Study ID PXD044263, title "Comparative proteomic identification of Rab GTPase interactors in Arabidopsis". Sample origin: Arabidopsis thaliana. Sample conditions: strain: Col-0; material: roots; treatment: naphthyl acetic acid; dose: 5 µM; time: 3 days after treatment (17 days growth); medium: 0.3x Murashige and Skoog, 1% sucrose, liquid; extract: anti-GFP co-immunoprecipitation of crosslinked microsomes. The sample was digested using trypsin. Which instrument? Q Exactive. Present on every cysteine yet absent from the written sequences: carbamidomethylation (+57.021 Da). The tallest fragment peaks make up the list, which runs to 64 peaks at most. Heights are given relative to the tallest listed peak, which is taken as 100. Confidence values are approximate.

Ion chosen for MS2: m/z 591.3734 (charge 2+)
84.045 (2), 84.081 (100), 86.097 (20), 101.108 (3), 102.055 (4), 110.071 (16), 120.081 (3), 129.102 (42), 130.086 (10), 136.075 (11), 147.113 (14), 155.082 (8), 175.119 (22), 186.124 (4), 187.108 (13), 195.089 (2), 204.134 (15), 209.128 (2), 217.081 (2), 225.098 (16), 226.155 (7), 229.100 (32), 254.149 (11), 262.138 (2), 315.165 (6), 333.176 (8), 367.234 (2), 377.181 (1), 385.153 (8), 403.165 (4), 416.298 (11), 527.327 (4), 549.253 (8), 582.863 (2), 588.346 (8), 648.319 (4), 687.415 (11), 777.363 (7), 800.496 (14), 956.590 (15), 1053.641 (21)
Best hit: KPGVLVGDLKR
Confidence: confident
Modified residues: none | Molecular formula: C53H96N16O14 | Calculated mass: 1180.7292 Da | Precursor mass error: +2.6 ppm | Residues the ladder does not order: G3-V4, G7-D8, L9-K10
Fragment assignments: 84.081 = imm. K-NH3, 175.119 = y1, 1053.641 = y10, 86.097 = imm. L/I, 956.590 = y9, 800.496 = y7, 254.149 = int PGV, 416.298 = y3, 687.415 = y6, 588.346 = y5, 226.155 = b2, 527.327 = y10(2+), 101.108 = a1, 367.234 = int PGVL, 582.863 = parent-NH3(2+), 209.128 = b2-NH3